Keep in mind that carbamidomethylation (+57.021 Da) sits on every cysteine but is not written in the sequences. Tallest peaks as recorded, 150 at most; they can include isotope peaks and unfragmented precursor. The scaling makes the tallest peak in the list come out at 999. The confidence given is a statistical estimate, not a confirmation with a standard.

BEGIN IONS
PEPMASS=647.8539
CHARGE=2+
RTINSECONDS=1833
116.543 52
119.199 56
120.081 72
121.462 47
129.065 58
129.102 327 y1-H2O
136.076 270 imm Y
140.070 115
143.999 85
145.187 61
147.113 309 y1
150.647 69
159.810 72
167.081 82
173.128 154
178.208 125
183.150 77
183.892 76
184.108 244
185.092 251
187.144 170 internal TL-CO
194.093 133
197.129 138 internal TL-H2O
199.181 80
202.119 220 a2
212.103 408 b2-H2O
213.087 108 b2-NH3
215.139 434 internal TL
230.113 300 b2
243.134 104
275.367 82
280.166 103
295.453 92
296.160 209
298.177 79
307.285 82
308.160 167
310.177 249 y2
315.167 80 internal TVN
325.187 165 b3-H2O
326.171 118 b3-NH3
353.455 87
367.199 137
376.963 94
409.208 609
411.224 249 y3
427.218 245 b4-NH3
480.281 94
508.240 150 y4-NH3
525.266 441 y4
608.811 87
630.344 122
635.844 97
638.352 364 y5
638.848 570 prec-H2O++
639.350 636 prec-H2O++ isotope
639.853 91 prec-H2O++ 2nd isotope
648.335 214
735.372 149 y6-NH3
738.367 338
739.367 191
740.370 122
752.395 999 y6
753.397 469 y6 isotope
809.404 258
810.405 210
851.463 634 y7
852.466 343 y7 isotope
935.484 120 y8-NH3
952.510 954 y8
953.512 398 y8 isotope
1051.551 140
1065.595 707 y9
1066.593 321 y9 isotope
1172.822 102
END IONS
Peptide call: QTLTVNINTYK - 99%
Mods: none
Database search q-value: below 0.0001
Protein: Peptidase family M16 domain protein (Fjoh_2253, A5FHP1)
Species: Flavobacterium johnsoniae
Precursor neutral mass: 1293.693 Da

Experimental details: The material is from Flavobacterium johnsoniae UW101. Cells fractionated into membrane, soluble and culture fluid; SDS-PAGE, 12 gel bands excised, in-gel trypsin digestion; label-free LC-MS/MS on Orbitrap Fusion Lumos. Experimental condition: strain: UW101; extract: SDS-PAGE gel bands, trypsin digest. Protease for the digest: trypsin. Spectra from Orbitrap Fusion Lumos.